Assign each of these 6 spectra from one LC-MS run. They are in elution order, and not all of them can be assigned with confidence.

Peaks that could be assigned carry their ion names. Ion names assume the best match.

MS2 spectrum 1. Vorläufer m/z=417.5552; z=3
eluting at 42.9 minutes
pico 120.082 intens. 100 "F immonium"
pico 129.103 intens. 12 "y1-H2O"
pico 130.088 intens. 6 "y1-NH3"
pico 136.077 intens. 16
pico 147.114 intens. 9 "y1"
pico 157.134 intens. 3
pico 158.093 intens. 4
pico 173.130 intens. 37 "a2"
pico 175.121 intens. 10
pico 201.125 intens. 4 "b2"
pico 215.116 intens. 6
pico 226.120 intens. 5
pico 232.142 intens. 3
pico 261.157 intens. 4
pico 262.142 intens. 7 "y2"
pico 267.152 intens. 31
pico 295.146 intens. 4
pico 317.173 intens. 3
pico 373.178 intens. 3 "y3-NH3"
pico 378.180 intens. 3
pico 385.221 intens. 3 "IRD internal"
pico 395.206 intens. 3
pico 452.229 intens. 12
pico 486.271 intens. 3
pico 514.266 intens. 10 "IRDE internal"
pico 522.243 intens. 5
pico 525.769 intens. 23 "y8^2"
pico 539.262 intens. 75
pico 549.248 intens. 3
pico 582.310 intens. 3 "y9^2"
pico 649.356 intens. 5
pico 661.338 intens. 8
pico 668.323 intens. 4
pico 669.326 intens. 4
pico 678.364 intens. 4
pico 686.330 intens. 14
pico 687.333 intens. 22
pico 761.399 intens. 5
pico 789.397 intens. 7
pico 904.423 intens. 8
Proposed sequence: SLIRDEFQDK [highly likely]
Probably co-isolated: FFSGYGR, 2+, precursor 417.20. Ions: y1 at 175.121, y2 at 232.142, b2 at 295.146, y3 at 395.206, y4 at 452.229, y5 at 539.262, y6 at 686.330

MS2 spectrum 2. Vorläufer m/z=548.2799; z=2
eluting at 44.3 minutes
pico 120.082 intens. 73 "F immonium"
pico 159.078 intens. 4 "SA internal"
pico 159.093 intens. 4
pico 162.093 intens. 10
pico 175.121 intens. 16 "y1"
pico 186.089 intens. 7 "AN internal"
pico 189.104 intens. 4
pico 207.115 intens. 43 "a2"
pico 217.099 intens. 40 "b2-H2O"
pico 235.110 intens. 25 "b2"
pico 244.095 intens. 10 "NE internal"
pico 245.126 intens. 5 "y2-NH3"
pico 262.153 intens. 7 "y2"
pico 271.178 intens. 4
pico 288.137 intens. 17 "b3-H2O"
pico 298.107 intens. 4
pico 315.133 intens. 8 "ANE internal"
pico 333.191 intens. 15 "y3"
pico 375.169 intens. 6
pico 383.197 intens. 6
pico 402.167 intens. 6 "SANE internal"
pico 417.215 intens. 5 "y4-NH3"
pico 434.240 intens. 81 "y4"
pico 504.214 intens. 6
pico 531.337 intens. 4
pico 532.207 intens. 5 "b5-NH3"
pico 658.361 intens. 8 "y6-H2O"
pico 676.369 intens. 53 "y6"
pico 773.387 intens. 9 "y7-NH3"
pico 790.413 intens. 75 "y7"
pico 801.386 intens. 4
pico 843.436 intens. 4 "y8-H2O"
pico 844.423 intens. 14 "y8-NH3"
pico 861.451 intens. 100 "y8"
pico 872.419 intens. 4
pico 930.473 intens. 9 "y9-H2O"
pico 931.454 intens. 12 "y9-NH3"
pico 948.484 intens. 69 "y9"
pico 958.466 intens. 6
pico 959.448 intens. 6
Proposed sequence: FSANEITASR [almost certain]

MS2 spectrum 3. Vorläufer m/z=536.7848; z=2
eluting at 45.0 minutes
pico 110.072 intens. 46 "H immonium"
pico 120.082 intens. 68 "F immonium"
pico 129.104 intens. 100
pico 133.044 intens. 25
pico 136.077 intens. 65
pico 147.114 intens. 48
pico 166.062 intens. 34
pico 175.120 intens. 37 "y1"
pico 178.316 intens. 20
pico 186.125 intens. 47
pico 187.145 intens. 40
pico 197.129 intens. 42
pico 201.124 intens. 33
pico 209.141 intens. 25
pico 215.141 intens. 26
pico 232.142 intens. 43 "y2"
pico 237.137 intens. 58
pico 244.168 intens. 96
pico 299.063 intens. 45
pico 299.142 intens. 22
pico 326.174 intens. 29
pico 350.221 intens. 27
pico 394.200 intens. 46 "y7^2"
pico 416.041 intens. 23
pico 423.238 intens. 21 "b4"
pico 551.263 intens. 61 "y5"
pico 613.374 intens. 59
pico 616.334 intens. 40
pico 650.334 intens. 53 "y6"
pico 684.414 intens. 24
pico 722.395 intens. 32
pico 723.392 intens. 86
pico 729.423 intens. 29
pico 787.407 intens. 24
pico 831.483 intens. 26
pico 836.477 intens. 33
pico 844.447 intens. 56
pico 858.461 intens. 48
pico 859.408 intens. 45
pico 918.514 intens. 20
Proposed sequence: VSVHVFGDGR [almost certain]

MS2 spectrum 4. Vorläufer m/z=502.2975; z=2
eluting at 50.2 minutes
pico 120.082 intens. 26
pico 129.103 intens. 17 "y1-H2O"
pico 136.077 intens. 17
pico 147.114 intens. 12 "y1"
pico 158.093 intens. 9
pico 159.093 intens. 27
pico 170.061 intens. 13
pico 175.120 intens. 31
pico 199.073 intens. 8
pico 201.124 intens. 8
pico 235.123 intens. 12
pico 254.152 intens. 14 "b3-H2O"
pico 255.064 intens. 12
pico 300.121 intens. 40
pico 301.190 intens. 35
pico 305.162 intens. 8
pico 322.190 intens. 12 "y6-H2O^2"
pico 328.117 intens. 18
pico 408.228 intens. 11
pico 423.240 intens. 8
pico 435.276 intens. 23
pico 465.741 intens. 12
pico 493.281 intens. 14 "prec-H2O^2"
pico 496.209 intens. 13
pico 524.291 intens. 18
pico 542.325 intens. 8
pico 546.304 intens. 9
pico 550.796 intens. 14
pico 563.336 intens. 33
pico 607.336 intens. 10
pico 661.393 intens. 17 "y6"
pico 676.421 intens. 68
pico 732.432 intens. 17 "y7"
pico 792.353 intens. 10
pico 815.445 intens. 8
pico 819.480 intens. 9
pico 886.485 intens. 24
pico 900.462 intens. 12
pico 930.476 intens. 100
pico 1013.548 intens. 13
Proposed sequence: GTLASLVSQK [highly likely]

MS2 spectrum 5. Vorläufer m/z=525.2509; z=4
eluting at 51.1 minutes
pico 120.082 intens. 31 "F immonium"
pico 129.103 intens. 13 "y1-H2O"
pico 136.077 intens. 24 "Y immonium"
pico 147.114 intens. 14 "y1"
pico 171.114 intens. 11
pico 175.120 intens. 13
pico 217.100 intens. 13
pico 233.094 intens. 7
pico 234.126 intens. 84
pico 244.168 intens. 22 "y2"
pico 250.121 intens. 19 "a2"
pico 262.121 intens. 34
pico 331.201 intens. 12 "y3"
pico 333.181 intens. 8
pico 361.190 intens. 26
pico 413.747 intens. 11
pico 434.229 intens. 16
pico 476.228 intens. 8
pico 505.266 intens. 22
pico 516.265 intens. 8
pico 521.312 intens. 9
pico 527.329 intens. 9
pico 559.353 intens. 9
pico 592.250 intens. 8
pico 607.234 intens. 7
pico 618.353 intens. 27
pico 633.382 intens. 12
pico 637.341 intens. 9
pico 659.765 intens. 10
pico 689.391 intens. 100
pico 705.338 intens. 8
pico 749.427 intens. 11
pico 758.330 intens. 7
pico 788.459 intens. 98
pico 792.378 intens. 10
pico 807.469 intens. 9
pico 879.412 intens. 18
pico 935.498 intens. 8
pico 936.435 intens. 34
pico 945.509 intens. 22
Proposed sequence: NYGPEAHEHPDFIM[Oxidation]LSPK [about even]

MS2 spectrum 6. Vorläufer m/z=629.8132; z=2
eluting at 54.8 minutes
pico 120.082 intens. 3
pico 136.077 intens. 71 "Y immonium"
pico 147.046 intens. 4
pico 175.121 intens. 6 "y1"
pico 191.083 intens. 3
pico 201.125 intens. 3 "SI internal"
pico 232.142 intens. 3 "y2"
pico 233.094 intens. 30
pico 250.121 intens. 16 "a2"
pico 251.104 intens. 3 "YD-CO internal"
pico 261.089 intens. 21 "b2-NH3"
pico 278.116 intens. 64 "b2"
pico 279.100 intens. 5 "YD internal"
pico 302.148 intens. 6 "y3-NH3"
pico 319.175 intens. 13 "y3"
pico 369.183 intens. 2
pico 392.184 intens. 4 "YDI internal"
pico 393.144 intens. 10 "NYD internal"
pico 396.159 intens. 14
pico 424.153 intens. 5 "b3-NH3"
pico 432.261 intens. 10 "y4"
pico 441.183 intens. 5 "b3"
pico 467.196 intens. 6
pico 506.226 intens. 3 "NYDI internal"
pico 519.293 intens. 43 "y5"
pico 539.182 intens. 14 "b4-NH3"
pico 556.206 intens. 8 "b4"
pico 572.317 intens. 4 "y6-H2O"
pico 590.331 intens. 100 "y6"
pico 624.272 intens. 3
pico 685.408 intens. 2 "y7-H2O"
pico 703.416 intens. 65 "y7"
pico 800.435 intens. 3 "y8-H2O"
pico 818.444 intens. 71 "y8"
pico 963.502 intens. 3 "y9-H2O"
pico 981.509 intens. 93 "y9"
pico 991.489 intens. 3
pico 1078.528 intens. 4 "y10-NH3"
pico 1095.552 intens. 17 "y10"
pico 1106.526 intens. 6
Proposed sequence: YNYDIASISGR [almost certain]

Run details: Digestion was done with trypsin. MS/MS on Orbitrap Fusion Lumos, fragmentation by HCD.